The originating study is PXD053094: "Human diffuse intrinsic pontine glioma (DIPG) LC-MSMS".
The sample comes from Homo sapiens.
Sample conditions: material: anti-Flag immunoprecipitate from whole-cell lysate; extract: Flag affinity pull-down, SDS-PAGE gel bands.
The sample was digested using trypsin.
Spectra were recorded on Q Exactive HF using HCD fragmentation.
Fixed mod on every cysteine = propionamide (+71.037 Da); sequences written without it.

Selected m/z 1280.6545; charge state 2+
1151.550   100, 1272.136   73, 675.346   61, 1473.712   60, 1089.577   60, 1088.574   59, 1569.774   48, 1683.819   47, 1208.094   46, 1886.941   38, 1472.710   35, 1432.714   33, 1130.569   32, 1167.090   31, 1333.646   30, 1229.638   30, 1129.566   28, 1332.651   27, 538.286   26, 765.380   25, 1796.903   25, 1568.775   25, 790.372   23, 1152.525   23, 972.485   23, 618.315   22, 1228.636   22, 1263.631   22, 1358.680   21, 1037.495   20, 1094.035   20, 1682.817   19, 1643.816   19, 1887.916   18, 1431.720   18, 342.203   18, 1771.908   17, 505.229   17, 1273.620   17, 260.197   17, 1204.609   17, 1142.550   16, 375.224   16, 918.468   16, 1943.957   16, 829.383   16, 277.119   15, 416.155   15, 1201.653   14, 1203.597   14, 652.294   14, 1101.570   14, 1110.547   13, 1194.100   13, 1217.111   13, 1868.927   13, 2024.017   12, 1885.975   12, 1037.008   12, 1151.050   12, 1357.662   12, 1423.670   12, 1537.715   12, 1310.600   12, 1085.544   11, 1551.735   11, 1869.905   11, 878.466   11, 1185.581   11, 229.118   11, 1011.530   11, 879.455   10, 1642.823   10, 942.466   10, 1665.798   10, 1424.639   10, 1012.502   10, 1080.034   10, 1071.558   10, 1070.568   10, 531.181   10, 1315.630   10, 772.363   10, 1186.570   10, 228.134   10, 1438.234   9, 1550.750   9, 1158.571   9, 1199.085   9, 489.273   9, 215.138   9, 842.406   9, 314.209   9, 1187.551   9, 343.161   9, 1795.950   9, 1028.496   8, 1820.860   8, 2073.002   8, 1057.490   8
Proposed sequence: LDIFEFLNHVEDGLKDHYDIK (prob. 90%)
Mods: none
Molecular formula: C118H174N28O36
Theoretical neutral mass: 2559.2646 Da
Error: +11.7 ppm
Explained intensity: 52%
Cleavages seen: 17 of 20
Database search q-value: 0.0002
Observed mass: 2559.294 Da
Order taken from the database: L1-D2, G13-L14, I20-K21
Peak annotations:
mz,ion
229.12,b2
260.20,y2
314.21,a3
342.20,b3
375.22,y3
416.16,internal-DHY
489.27,b4
505.23,internal-DIFE
531.18,internal-DHYD
538.29,y4
618.32,b5
675.35,y5
765.38,b6
772.36,y6-H2O
790.37,y6
878.47,b7
918.47,y7
1070.57,y9-H2O
1071.56,y9-NH3
1088.57,y9
1089.58,y9 13C
1101.57,a9
1129.57,b9
1130.57,b9 13C
1151.05,b19++
1185.58,y10-H2O
1186.57,y10-NH3
1199.09,b20-NH3++
1203.60,y10
1204.61,y10 13C
1228.64,b10
1229.64,b10 13C
1272.14,precursor-NH3++
1315.63,y11-NH3
1332.65,y11
1333.65,y11 13C
1357.66,b11
1431.72,y12
1472.71,b12
1473.71,b12 13C
1550.75,y13-H2O
1551.74,y13-NH3
1568.78,y13
1642.82,b14
1643.82,b14 13C
1665.80,y14-NH3
1682.82,y14
1868.93,b16-NH3